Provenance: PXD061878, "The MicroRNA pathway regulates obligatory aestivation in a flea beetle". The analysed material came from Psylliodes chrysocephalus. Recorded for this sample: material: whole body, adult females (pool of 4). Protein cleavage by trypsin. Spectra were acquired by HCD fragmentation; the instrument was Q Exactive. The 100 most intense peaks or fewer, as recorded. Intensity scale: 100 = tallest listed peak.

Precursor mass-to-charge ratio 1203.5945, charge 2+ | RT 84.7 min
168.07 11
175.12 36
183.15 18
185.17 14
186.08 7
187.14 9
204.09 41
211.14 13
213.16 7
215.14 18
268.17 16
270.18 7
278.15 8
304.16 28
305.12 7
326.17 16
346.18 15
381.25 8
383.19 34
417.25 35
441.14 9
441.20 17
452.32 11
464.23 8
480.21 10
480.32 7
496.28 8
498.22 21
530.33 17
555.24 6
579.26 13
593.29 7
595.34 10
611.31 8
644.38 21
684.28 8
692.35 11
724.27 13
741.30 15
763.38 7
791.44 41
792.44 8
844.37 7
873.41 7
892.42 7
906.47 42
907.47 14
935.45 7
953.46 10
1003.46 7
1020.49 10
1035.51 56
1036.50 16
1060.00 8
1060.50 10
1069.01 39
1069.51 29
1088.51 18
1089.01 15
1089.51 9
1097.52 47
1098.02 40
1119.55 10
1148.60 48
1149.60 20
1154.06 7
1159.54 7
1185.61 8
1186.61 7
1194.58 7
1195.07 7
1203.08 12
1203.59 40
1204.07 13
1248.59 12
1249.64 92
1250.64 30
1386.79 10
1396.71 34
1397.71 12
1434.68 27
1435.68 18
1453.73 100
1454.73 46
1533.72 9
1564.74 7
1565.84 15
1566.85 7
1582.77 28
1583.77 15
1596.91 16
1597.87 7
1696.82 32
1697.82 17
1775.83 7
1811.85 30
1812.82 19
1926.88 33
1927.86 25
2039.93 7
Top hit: VLGPLDDNEGFTLEDFNLLER
Certainty: near certain, 99%
Mods: none; Molecular formula: C107H164N26O37; Theoretical neutral mass: 2405.1751 Da; Precursor error: -0.3 ppm; From protein: UDP-glucose:glycoprotein glucosyltransferase (PSYICH_LOCUS4125, A0A9P0GAM0); Measured neutral mass: 2405.174 Da; Stretches of unproven order: none
Matched peaks: 175.12 -> y1, 183.15 -> internal PL-CO, 185.17 -> a2, 187.14 -> internal TL-CO, 211.14 -> internal PL, 213.16 -> b2, 215.14 -> internal TL, 268.17 -> internal LGP, 270.18 -> b3, 304.16 -> y2, 326.17 -> internal PLD, 381.25 -> internal LGPL, 383.19 -> internal GPLD, 417.25 -> y3, 441.20 -> internal PLDD, 452.32 -> a5, 480.32 -> b5, 530.33 -> y4, 555.24 -> internal PLDDN, 595.34 -> b6, 644.38 -> y5, 684.28 -> internal PLDDNE, 791.44 -> y6, 906.47 -> y7, 907.47 -> y7 13C, 935.45 -> b9-H2O, 953.46 -> b9, 1020.49 -> y17++, 1035.51 -> y8, 1060.00 -> y18-H2O++, 1060.50 -> y18-H2O++ 13C, 1069.01 -> y18++, 1069.51 -> y18++ 13C, 1088.51 -> y19-H2O++, 1089.01 -> y19-H2O++ 13C, 1089.51 -> y19-H2O++ 13C2, 1097.52 -> y19++, 1098.02 -> y19++ 13C, 1148.60 -> y9, 1149.60 -> y9 13C, 1154.06 -> y20++, 1203.59 -> prec++, 1249.64 -> y10, 1250.64 -> y10 13C, 1396.71 -> y11, 1397.71 -> y11 13C, 1453.73 -> y12, 1454.73 -> y12 13C, 1582.77 -> y13, 1583.77 -> y13 13C, 1696.82 -> y14, 1697.82 -> y14 13C, 1811.85 -> y15, 1926.88 -> y16